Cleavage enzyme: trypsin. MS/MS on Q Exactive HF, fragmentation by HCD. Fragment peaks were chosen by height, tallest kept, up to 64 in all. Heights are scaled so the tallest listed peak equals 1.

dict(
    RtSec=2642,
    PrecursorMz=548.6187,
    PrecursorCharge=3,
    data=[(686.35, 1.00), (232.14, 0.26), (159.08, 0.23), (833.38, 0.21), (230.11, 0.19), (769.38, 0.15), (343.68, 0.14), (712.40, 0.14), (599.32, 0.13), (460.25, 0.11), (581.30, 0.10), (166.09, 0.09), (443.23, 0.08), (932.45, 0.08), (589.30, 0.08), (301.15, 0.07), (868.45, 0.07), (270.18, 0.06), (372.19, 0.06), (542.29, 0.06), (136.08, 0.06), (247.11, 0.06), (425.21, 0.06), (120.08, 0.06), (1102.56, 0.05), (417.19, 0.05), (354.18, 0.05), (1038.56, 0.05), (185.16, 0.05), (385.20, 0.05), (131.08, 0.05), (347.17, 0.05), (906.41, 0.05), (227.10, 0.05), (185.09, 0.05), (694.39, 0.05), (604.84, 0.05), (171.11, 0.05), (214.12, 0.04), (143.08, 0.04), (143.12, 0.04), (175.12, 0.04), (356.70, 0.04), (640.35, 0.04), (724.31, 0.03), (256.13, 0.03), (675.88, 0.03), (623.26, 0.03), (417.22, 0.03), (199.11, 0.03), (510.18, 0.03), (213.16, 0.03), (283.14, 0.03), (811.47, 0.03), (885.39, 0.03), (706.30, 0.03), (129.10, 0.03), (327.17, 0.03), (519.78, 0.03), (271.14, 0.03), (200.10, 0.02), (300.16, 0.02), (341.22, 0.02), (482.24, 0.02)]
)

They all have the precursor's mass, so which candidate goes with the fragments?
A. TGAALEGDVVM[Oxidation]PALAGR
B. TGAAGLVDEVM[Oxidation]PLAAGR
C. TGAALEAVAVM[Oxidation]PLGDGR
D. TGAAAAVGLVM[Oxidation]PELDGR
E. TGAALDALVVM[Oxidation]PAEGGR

D (TGAAAAVGLVM[Oxidation]PELDGR). Count the b and y ions that match: 5 for A, 5 for B, 6 for C, 20 for D and 5 for E.

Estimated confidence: 99%
Peak labels: 175.12 y1; 232.14 y2; 347.17 y3; 460.25 y4; 589.30 y5; 686.35 y6; 343.68 y6^2; 833.38 y7; 417.19 y7^2; 932.45 y8; 1102.56 y10; 159.08 b2; 230.11 b3; 301.15 b4; 372.19 b5; 443.23 b6; 542.29 b7; 599.32 b8; 712.40 b9; 811.47 b10; 769.38 y7-CH4SO; 385.20 y7-CH4SO^2; 868.45 y8-CH4SO; 1038.56 y10-CH4SO; 283.14 b4-H2O; 354.18 b5-H2O; 425.21 b6-H2O; 581.30 b8-H2O; 694.39 b9-H2O; 131.08 a2; 143.08 int AA; 143.12 int AV-CO; 171.11 int AV; 185.16 int LV-CO; 199.11 int PE-CO; 200.10 int GAA; 213.16 int LV; 214.12 int AAA; 227.10 int PE; 247.11 int VM[Oxidation]; 270.18 int VGL; 271.14 int GAAA; 341.22 int AVGL; 417.22 int GLVM[Oxidation]